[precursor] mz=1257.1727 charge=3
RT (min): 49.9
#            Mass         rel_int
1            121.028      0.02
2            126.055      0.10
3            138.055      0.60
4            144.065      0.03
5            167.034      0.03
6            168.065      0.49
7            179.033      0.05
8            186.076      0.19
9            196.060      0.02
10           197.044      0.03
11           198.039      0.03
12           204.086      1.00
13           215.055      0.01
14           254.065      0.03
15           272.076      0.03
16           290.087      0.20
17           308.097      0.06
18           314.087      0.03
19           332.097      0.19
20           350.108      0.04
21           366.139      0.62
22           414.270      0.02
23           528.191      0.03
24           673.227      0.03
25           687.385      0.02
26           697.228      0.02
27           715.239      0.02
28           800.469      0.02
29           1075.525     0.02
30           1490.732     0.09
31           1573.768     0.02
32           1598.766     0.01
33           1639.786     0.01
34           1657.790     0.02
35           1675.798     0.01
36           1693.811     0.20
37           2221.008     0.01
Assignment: N[+2277.7888]STLC[+57.0215]DLC[+57.0215]IGPLK selected as M+1
P(correct): 90%
Modifications: an N-glycan of composition HexNAc5Hex4NeuGc2 on N1, carbamidomethylation on C5 and carbamidomethylation on C8
Calculated mass: 3767.5157 Da
Matched intensity: 83%
Bond coverage: 4 of 12
Stretches of unproven order: N1-L4, C5-D6, C8-I9, G10-K13
Assignments:
ion	m/z
oxonium HexNAc	204.09
oxonium HexHexNAc	366.14
oxonium HexNAc fragment	138.06
oxonium HexNAc-2H2O	168.07
oxonium NeuGc-H2O	290.09
Y1	1693.81
oxonium HexNAc-H2O	186.08
Y0	1490.73
oxonium NeuGc	308.10
oxonium HexNAc fragment	144.07
oxonium Hex2HexNAc	528.19
y7	800.47
y9	1075.53
y4	414.27
y6	687.39
Y4	2221.01

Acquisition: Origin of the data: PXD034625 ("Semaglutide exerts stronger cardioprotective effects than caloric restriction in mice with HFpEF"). Organism of origin: Mus musculus. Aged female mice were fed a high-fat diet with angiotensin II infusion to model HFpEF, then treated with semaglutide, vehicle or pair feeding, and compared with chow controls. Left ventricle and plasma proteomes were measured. The proteins had been digested by trypsin. Tandem mass spectra were obtained by HCD.